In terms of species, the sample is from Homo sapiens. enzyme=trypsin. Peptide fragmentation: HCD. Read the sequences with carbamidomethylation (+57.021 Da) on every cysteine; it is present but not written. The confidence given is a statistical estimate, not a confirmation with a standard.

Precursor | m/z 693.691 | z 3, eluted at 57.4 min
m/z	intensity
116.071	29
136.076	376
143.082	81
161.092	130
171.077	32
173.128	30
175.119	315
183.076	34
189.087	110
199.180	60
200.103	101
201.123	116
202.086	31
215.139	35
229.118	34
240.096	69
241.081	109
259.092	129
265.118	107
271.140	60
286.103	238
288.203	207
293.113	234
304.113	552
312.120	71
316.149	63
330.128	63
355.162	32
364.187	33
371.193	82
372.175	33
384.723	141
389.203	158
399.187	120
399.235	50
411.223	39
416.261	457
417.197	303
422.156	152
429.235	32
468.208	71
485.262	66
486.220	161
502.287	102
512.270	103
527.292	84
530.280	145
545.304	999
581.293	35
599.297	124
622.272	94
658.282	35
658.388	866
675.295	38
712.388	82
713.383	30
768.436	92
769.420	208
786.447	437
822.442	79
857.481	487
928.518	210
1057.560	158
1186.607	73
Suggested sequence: TSDLISLYEEAAQIEQLR
How sure: high
PTMs: none
Elemental formula: C90H147N23O33
Bond coverage: 14 of 17
Protein: Tetratricopeptide repeat protein 23-like (TTC23L, Q6PF05)
Position in protein: 251-268
Neutral mass: 2078.051 Da
Order not shown by the fragments: T1-S2, S6-Y8
Interpreted peaks:
116.071	29	unassigned
136.076	376	immonium Y
143.082	81	internal AA
161.092	130	a2
171.077	32	b2-H2O
173.128	30	internal IS-CO
175.119	315	y1
183.076	34	unassigned
189.087	110	b2
199.180	60	unassigned
200.103	101	internal AQ
201.123	116	internal IS
202.086	31	unassigned
215.139	35	unassigned
229.118	34	internal DL
240.096	69	unassigned
241.081	109	internal EE-H2O
259.092	129	internal EE
265.118	107	internal YE-CO
271.140	60	internal AAQ
286.103	238	b3-H2O
288.203	207	y2
293.113	234	internal YE
304.113	552	b3
312.120	71	internal EEA-H2O
316.149	63	internal SDL
330.128	63	internal EEA
355.162	32	unassigned
364.187	33	internal SLY
371.193	82	internal QIE
372.175	33	unassigned
384.723	141	y6-H2O++
389.203	158	a4
399.187	120	b4-H2O
399.235	50	y3-NH3
411.223	39	unassigned
416.261	457	y3
417.197	303	b4
422.156	152	internal YEE
429.235	32	internal SDLI
468.208	71	unassigned
485.262	66	unassigned
486.220	161	unassigned
502.287	102	a5
512.270	103	b5-H2O
527.292	84	y4-H2O
530.280	145	b5
545.304	999	y4
581.293	35	unassigned
599.297	124	b6-H2O
622.272	94	unassigned
658.282	35	unassigned
658.388	866	y5
675.295	38	unassigned
712.388	82	b7-H2O
713.383	30	unassigned
768.436	92	y6-H2O
769.420	208	y6-NH3
786.447	437	y6
822.442	79	unassigned
857.481	487	y7
928.518	210	y8
1057.560	158	y9
1186.607	73	y10